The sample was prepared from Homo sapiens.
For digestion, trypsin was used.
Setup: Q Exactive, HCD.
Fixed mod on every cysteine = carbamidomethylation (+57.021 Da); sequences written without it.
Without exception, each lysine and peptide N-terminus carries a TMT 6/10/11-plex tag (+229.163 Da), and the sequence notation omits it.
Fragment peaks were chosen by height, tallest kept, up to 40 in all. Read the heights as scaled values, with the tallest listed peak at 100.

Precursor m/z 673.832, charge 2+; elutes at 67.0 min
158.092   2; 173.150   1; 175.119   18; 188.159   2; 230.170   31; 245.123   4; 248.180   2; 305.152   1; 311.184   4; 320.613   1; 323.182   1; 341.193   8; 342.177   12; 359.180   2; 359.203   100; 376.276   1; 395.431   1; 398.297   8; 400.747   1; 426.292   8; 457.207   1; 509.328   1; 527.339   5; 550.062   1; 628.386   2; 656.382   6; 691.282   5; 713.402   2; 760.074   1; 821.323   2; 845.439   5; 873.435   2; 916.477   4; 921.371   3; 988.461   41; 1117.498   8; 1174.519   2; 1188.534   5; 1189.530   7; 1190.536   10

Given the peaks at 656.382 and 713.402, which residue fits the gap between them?
The difference is 57.020, which corresponds to glycine (G), residue mass 57.021.

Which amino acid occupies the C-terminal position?
Arginine [R].

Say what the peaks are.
{"158.092": "y1-NH3", "175.119": "y1", "230.170": "intact tag", "245.123": "y2-NH3", "341.193": "y3-H2O", "342.177": "y3-NH3", "359.203": "y3", "398.297": "a2", "426.292": "b2", "457.207": "y4-NH3", "509.328": "b3-H2O", "527.339": "b3", "628.386": "a4", "656.382": "b4", "691.282": "y6", "713.402": "b5", "845.439": "a6", "873.435": "b6", "921.371": "y8", "988.461": "b7"}

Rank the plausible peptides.
PVTEGCDPSR, 0.99

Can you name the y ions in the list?
y1, y3, y6 and y8.

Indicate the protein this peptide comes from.
Filamin-A (FLNA, P21333), residues 1348 to 1357.

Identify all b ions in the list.
b2, b3, b4, b5, b6 and b7.